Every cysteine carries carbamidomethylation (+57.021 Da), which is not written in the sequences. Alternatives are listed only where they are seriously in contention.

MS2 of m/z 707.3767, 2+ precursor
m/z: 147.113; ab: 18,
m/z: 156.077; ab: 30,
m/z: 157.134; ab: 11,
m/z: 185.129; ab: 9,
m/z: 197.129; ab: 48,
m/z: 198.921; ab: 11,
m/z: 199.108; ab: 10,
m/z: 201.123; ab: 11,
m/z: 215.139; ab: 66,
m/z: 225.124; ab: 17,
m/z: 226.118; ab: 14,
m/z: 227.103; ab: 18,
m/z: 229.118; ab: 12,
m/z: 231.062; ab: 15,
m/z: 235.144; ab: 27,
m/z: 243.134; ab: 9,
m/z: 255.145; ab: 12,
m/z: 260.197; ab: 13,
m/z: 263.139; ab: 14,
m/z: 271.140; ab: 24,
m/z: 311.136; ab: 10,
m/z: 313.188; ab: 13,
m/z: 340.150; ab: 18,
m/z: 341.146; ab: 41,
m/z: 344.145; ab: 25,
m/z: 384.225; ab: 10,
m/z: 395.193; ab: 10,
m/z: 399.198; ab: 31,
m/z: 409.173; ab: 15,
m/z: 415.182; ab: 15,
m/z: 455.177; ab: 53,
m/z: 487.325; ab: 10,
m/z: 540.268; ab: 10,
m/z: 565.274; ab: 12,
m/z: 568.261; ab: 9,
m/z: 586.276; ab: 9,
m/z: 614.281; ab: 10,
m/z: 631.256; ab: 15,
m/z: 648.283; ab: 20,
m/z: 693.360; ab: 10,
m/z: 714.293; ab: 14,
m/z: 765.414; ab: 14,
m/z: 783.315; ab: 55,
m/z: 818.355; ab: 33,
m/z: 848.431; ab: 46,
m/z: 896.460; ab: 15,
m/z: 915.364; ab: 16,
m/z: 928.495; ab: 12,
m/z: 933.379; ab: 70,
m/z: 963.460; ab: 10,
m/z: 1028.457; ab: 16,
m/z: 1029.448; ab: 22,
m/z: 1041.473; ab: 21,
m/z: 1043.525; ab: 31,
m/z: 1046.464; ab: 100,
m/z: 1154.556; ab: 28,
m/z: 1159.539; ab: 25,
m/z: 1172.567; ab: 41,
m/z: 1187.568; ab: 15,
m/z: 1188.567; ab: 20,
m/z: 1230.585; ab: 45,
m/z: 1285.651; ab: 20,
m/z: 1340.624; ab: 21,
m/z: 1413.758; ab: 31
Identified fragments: 147.113 = y1 +K; 260.197 = y2 +L; 487.325 = y4 +NL; 765.414 = y6 +YD; 896.460 = y7 +M; 1043.525 = y8 +F; 1172.567 = y9 +E; 1285.651 = y10 +L; 1041.473 = b8; 1154.556 = b9 +L
Top hit: KLEFMYDNLLK
P(correct): 90%
Molecular formula: C66H104N14O18S
Calculated mass: 1412.7374 Da
Precursor error: +1.0 ppm
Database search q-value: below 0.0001
Order not shown by the fragments: Y6-D7

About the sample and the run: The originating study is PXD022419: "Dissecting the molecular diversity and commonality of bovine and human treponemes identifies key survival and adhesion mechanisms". Conditions of this sample: organism: Treponema phagedenis; material: cell pellet. The digest was prepared with trypsin. What were the spectra measured on? Q Exactive.